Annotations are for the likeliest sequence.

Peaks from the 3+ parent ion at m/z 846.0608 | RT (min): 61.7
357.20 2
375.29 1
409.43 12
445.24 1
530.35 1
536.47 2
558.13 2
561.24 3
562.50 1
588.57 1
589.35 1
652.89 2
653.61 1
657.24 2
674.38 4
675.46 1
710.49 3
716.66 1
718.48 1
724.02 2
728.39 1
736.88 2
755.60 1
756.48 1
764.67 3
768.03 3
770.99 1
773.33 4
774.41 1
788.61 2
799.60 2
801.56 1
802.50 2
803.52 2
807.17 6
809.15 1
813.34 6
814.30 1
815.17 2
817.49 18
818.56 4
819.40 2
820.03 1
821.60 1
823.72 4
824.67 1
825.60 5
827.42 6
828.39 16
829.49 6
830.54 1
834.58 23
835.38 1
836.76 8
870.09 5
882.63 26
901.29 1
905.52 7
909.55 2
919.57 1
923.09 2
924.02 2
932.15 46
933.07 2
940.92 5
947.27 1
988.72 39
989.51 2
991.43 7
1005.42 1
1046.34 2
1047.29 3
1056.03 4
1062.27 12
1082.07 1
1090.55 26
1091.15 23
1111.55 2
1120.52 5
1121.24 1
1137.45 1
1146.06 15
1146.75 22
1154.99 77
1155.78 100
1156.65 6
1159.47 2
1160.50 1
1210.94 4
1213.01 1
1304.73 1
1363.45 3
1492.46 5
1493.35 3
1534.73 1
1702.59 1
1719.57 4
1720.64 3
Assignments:
ion	m/z
y8	817.49
y8^2+	409.43
y12^2+	652.89
y13^2+ +D	710.49
y14^2+ +D	768.03
y15^2+ +D	825.60
y16^2+ +N	882.63
y17^2+ +V	932.15
y18^2+ +I	988.72
y19^2+ +F	1062.27
y20^2+ +G	1090.55
y21^2+ +E	1154.99
y22^3+ +Q	813.34
b5	561.24
b6 +I	674.38
b7 +V	773.33
b15	1719.57
y21-18^2+	1146.06
b6 iso1	675.46
b7 iso1	774.41
y8 iso1	818.56
b15 iso1	1720.64
Top candidate: VQEGFIVNDDDENEDPGTSISKK
Confidence in the match: 0.99
Alternative assignments: n/a
Modified residues: none | Bond coverage: 12 of 22 | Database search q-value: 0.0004 | Measured neutral mass: 2535.161 Da | Order not shown by the fragments: E12-D15, P16-K23

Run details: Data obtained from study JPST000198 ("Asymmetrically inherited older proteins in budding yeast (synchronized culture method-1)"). This one is from Saccharomyces cerevisiae. Sample details: material: daughter cells; treatment: alpha-factor synchronization; time: one cell cycle after G1 release; fraction: fraction 2. Digestion protease: trypsin. Analysis was carried out on LTQ Orbitrap. Fragment tolerance: 0.5 m/z.